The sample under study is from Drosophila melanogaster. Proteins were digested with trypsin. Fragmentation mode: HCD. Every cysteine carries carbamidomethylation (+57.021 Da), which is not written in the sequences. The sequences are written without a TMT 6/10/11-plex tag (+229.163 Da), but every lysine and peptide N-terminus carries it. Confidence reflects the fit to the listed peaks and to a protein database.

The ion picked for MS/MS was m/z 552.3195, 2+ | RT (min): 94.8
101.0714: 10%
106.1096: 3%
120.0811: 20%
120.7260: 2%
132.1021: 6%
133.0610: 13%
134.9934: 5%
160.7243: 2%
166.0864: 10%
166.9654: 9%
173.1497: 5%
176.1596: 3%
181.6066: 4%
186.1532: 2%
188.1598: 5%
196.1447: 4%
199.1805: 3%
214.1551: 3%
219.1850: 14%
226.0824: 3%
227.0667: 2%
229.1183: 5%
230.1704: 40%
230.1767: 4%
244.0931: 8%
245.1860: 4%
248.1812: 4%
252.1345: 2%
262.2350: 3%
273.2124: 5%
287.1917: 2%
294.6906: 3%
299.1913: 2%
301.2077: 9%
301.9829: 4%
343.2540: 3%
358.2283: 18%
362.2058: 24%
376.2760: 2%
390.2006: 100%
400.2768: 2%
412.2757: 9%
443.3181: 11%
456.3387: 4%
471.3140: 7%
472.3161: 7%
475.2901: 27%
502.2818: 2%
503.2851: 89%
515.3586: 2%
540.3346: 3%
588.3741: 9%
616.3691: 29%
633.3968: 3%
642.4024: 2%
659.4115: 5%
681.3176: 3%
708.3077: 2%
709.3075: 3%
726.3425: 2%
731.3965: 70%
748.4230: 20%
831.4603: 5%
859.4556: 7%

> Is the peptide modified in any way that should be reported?
Modifications to report: none.

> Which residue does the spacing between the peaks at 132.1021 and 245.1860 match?
The two peaks differ by 113.0839; this matches leucine or isoleucine (L/I), residue mass 113.0841.

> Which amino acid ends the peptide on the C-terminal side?
Leucine or isoleucine [L/I].

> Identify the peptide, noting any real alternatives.
CLIDQLL
Match confidence: 0.99

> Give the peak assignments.
m/z 132.1021: y1
m/z 245.1860: y2
m/z 390.2006: b1
m/z 503.2851: b2
m/z 616.3691: b3
m/z 731.3965: b4
m/z 859.4556: b5
m/z 362.2058: a1
m/z 475.2901: a2
m/z 588.3741: a3
m/z 831.4603: a5
m/z 229.1183: ID internal
m/z 244.0931: DQ internal
m/z 101.0714: immonium Q
m/z 230.1704: whole tag